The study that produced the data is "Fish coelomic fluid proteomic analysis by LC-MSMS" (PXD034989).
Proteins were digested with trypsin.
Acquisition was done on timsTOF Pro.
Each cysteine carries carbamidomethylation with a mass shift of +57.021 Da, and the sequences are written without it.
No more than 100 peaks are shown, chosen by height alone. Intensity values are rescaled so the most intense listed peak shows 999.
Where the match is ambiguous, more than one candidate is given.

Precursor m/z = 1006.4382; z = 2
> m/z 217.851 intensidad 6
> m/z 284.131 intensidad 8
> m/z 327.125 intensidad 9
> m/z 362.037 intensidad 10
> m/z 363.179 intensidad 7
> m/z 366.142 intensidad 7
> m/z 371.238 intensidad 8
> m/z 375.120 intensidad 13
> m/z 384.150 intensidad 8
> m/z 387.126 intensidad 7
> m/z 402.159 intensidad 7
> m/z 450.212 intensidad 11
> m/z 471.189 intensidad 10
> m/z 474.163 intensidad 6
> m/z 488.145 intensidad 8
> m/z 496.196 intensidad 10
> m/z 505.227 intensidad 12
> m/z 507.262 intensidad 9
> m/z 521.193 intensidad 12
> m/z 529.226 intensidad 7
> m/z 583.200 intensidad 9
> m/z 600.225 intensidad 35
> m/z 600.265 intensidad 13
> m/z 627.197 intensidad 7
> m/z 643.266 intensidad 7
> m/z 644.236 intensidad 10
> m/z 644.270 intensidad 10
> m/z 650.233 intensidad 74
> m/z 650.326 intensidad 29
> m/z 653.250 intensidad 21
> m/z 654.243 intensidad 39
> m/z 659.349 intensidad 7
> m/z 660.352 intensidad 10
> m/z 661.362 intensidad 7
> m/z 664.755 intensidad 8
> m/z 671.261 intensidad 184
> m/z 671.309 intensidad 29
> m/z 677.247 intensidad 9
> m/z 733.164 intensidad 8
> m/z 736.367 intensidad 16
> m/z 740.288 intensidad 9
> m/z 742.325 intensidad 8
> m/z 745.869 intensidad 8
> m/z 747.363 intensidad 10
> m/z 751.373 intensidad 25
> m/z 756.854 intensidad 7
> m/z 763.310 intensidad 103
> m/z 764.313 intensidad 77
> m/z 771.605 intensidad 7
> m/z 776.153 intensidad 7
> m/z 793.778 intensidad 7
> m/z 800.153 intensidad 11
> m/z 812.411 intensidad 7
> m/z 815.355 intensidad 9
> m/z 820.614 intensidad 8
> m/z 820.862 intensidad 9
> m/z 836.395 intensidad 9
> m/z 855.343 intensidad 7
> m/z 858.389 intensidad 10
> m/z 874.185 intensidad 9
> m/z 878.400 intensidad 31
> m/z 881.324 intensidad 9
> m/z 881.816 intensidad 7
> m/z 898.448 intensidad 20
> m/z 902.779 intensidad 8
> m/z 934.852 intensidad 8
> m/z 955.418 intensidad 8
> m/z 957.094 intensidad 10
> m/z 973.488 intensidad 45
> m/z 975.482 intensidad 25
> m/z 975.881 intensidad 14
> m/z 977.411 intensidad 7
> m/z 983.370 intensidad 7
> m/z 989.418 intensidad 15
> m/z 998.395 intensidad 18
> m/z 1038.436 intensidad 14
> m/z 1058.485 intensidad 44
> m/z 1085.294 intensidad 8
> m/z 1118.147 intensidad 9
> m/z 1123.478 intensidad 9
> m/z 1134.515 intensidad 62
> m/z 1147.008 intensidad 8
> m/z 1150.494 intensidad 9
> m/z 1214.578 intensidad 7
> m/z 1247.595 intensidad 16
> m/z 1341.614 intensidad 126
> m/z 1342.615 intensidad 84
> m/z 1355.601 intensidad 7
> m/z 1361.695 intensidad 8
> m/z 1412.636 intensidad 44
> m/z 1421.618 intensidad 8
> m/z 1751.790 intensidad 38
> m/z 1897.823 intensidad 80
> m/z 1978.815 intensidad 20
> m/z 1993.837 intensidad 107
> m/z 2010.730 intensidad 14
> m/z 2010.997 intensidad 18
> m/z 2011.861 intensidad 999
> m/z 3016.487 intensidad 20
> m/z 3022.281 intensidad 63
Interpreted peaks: 327.125 b3 | 363.179 y3 | 366.142 b4-H2O | 384.150 b4 | 450.212 y4 | 471.189 b5 | 583.200 b6-NH3 | 600.225 b6 | 643.266 a7 | 650.326 y6 | 653.250 b7-H2O | 654.243 b7-NH3 | 671.261 b7 | 671.309 y11(2+) | 751.373 y7 | 898.448 y8 | 1058.485 y9 | 1341.614 y11 | 1342.615 y11 iso1 | 1412.636 y12 | 1897.823 y17 | 2011.861 parent
Likeliest peptide: NPDGSEAPWCFTSLSGMR (prob. 99%)
Modifications: only the fixed ones
Theoretical neutral mass: 2010.8564 Da
Mass error: +2.7 ppm
Backbone bonds with an ion: 12 of 17
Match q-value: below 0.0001
Measured neutral mass: 2010.862 Da
Residues the ladder does not order: P2-D3, P8-W9, S13-L14, G16-R18